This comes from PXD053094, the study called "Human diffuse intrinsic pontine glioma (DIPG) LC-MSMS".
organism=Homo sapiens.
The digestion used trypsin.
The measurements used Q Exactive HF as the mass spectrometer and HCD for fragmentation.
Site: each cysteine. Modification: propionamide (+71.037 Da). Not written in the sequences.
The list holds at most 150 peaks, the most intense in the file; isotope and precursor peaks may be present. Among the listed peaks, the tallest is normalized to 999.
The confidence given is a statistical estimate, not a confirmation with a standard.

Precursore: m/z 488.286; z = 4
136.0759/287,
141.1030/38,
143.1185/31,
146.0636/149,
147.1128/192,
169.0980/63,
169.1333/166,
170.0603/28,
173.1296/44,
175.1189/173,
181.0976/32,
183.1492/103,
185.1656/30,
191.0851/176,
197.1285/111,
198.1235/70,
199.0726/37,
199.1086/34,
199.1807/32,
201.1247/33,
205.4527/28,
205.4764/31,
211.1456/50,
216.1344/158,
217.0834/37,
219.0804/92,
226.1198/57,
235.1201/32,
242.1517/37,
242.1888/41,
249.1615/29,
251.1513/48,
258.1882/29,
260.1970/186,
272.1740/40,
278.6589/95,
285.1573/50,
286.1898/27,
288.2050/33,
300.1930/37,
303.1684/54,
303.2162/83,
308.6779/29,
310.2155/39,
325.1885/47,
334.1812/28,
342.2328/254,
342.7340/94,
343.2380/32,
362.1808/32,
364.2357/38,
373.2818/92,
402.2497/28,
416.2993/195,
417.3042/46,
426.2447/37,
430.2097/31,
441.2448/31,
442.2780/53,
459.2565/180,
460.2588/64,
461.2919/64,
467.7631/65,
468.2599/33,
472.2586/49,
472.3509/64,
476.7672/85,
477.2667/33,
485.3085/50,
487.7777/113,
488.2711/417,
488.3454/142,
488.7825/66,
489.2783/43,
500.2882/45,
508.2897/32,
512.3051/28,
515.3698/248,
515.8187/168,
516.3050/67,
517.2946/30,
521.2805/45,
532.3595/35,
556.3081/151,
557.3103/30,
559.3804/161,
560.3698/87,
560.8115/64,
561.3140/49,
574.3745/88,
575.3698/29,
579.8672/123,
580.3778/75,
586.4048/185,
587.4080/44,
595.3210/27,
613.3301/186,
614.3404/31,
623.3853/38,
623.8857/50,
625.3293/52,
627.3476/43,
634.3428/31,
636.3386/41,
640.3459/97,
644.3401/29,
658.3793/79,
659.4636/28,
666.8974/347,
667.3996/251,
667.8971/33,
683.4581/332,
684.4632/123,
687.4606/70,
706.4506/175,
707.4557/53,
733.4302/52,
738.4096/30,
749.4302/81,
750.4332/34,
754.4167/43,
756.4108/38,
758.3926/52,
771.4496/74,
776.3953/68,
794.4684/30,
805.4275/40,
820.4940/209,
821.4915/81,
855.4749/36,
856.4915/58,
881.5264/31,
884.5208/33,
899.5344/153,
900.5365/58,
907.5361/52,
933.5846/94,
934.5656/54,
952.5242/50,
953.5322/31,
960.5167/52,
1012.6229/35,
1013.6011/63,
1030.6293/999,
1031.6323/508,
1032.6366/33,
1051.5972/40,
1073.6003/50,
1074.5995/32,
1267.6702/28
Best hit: PVLLHYQTVSEPAVIKR, probability 99%
Calculated mass: 1949.1098 Da | Matched intensity: 26% | Source protein: HBS1-like protein (HBS1L, Q9Y450) | Protein's organism: Homo sapiens | Termini: one end was not made by the enzyme | Stretches of unproven order: P1-V2, L4-Q7, S10-E11
Fragment assignments:
ion	m/z
imm Y	136.0759
a2	169.1333
y1	175.1189
b2	197.1285
y4²⁺	258.1882
y2-NH3	286.1898
y2	303.2162
b3	310.2155
y6²⁺	342.2328
y6²⁺ M+1	342.7340
y6²⁺ M+2	343.2380
int LLH	364.2357
y3	416.2993
y3 M+1	417.3042
b7²⁺	426.2447
b8-H2O²⁺	467.7631
b8²⁺	476.7672
b8²⁺ M+1	477.2667
y4	515.3698
b9-H2O²⁺	517.2946
b10-H2O²⁺	560.8115
b10-H2O²⁺ M+1	561.3140
y5	586.4048
y5 M+1	587.4080
b11-H2O²⁺	625.3293
b11²⁺	634.3428
y6	683.4581
y6 M+1	684.4632
y8-H2O	881.5264
y8	899.5344
y8 M+1	900.5365
b8	952.5242
b8 M+1	953.5322
b9	1051.5972
b11	1267.6702